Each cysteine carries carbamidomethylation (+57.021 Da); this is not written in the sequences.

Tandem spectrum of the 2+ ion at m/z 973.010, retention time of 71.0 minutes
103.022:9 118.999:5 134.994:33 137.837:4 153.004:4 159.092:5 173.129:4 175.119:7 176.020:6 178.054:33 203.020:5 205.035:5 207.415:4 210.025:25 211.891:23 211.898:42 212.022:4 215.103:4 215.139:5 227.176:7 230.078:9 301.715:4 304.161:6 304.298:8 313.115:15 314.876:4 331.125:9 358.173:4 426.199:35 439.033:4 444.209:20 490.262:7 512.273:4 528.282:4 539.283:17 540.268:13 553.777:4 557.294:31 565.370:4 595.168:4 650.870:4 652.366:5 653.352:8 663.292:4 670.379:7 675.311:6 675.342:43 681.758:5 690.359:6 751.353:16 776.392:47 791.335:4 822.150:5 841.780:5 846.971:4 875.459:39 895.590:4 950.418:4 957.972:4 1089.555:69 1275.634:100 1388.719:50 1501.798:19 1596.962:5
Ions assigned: {"175.119": "y1 +R", "304.161": "y2 +E", "490.262": "y4 +SV", "675.342": "y6 +GQ", "776.392": "y7 +T", "875.459": "y8 +V", "1089.555": "y10 +DV", "1275.634": "y11 +W", "1388.719": "y12 +L", "1501.798": "y13 +L", "230.078": "b2 +DN", "331.125": "b3 +T", "444.209": "b4 +L", "557.294": "b5 +L", "670.379": "b6 +L", "313.115": "b3-H2O", "426.199": "b4-H2O", "539.283": "b5-H2O", "540.268": "b5-NH3", "652.366": "b6-H2O", "653.352": "b6-NH3", "215.103": "int. DV", "215.139": "int. TL", "227.176": "int. LL", "528.282": "int. LLWD", "159.092": "Imm-W"}
Peptide candidates:
- DNTLLLWDVVTGQSVER (99%)
Formula: C85H137N23O29 | Monoisotopic mass: 1943.9953 Da | Bonds covered: 12 of 16 | From protein: WD repeat-containing protein 31 (WDR31, Q8NA23) | Taxon: Homo sapiens

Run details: Sample source (organism): Homo sapiens. Experimental condition: strain: U2OS; material: cells; method: Q Exactive HF; fraction: F4. Proteins were subjected to digestion with trypsin. Acquired with HCD fragmentation.